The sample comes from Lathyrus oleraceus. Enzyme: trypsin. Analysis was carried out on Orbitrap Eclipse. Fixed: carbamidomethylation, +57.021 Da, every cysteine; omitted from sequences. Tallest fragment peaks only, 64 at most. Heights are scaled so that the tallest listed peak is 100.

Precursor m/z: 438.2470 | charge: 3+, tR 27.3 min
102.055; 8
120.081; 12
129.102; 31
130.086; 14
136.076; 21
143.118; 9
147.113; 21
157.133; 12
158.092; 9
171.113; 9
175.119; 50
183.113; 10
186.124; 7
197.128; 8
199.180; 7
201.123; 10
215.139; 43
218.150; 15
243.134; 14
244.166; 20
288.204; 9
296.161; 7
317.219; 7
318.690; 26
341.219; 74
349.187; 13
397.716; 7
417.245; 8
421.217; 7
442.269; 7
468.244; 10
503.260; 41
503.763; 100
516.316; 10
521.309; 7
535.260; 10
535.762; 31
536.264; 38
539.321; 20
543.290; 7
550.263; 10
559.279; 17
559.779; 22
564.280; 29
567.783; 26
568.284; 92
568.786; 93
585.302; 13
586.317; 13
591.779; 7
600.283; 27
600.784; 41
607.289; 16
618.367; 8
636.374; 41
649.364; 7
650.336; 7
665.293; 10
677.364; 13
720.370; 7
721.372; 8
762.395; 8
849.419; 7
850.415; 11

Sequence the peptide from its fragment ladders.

The uncharged mass of the precursor at m/z 438.2470 (3+) is 1311.719 Da.

The y series is read from the C-terminus and starts from water plus a proton (19.018):
y1 147.113: +128.095 = K
y2 244.166: +97.053 = P
y3 341.219: +97.053 = P
y4 442.269: +101.050 = T
y5 539.321: +97.052 = P
y6 636.374: +97.053 = P
Between the last y ion and the whole peptide (MH+): 676.35 = a gap of unknown composition

b series, N-terminal end first, starting from the mass of a proton (1.007):
b2 186.124: +185.117 = a gap consistent with G + K
b3 349.187: +163.063 = Y
b? 564.280: +215.093 = a gap consistent with N + T, or Q + S
b? 677.364: +113.084 = L/I

That gives {185.117}Y{215.093}LPPTPPK; these steps do not settle the rest. Read L as L or I.

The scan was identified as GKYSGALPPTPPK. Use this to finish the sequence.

185.117 = GK (calculated 185.116)
215.093 = SGA (calculated 215.091)
The whole peptide comes to 1311.719 Da, against 1311.719 measured.

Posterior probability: 99%
Assigned peaks: 147.113 -> y1, 244.166 -> y2, 341.219 -> y3, 171.113 -> y3^2, 442.269 -> y4, 539.321 -> y5, 636.374 -> y6, 318.690 -> y6^2, 186.124 -> b2, 349.187 -> b3, 564.280 -> b6, 677.364 -> b7, 129.102 -> y1-H2O, 130.086 -> y1-NH3, 521.309 -> y5-H2O, 618.367 -> y6-H2O, 649.364 -> a7, 296.161 -> internal PPT, 136.076 -> Imm-Y